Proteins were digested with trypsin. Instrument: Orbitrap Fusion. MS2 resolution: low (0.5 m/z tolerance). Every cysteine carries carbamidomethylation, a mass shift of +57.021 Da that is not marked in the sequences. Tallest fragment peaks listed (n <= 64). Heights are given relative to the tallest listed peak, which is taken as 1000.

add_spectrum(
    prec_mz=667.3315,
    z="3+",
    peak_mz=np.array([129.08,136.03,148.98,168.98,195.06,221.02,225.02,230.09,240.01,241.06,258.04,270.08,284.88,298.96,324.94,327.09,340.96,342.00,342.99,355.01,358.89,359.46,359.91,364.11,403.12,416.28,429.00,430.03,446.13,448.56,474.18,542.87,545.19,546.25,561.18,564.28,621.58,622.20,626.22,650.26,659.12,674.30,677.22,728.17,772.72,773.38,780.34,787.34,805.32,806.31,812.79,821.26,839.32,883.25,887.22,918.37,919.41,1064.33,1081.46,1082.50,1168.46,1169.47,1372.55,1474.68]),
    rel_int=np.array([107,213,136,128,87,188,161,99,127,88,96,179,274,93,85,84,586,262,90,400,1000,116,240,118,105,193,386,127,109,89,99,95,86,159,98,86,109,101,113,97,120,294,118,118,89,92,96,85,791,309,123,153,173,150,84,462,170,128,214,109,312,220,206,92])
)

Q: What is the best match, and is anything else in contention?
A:
1) QETPATGFSYLMEELRK (99%)

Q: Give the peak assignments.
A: 136.03 (immonium Y) | 230.09 (a2) | 240.01 (b2-H2O) | 258.04 (b2) | 340.96 (b3-H2O) | 358.89 (b3) | 403.12 (y6++) | 416.28 (y3) | 545.19 (y4) | 674.30 (y5) | 728.17 (b13++ or y12-H2O++) | 773.38 (y13++) | 787.34 (y6-H2O) | 805.32 (y6) | 806.31 (y6 isotope) | 821.26 (y14++) | 918.37 (y7) | 919.41 (y7 isotope) | 1064.33 (b10-H2O) | 1081.46 (y8) | 1082.50 (y8 isotope) | 1168.46 (y9) | 1169.47 (y9 isotope) | 1372.55 (y11)

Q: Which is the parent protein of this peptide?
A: Histidine--tRNA ligase (hisS, Q118Q2), residues 388 to 404.

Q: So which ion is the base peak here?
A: The peak at m/z 358.89 comes from b3, that is, the first 3 residues (QET), charge 1+.

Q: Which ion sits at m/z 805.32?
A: You are looking at y6 at m/z 805.32, which corresponds to the last 6 residues (MEELRK), charge 1+.